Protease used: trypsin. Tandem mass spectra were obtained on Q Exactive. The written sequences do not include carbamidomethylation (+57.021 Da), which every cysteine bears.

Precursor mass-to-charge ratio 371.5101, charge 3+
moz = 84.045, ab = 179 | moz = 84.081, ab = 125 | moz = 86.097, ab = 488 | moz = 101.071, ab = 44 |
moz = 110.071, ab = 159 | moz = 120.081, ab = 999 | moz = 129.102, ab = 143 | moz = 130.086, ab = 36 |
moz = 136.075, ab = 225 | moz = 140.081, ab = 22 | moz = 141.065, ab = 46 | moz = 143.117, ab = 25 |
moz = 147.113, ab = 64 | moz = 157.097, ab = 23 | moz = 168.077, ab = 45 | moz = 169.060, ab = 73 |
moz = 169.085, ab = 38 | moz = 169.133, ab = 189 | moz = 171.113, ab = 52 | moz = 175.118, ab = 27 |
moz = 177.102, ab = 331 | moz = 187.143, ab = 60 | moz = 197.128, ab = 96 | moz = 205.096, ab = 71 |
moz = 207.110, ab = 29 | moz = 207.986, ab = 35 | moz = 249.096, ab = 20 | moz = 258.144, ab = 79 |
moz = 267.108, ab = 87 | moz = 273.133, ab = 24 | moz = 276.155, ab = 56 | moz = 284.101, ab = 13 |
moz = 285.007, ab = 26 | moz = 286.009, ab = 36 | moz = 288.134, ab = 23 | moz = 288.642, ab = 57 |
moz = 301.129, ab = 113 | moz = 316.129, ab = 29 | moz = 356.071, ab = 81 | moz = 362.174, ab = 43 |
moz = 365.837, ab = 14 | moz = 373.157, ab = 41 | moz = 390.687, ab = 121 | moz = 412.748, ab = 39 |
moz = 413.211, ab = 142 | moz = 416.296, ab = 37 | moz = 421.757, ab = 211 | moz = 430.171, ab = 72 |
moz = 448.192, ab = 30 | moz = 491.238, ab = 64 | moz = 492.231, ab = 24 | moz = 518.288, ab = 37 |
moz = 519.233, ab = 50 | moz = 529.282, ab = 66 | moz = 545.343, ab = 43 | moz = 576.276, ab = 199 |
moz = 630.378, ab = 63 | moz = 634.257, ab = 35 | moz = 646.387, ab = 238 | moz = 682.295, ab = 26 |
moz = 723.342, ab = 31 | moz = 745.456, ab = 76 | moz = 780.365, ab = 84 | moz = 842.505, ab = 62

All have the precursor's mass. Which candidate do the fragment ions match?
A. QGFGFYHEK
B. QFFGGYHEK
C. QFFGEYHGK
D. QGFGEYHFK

Final answer: A, QGFGFYHEK. A count of matched b and y ions gives 10 for A, 6 for B, 1 for C and 6 for D.

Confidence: 0.99
Peak labels: 147.113: y1 +K, 276.155: y2 +E, 413.211: y3 +H, 207.110: y3++, 576.276: y4 +Y, 288.642: y4++, 723.342: y5 +F, 362.174: y5++, 780.365: y6 +G, 390.687: y6++, 129.102: y1-H2O, 130.086: y1-NH3, 258.144: y2-H2O, 168.077: b2-H2O, 169.060: b2-NH3, 316.129: b3-NH3, 519.233: b5-H2O, 682.295: b6-H2O, 101.071: a1, 365.837: precursor-NH3+++, 177.102: internal GF-CO, 205.096: internal GF, 249.096: internal HE-H2O, 267.108: internal HE, 273.133: internal YH-CO, 301.129: internal YH, 430.171: internal YHE, 84.045: imm E-H2O, 84.081: imm K-NH3, 110.071: imm H, 120.081: imm F, 136.075: imm Y
Further peaks fit a co-eluting peptide: LGVPVTELRK/3 at m/z 371.23, with 171.113: b2, 416.296: y3, 646.387: y5, 745.456: y6, 842.505: y7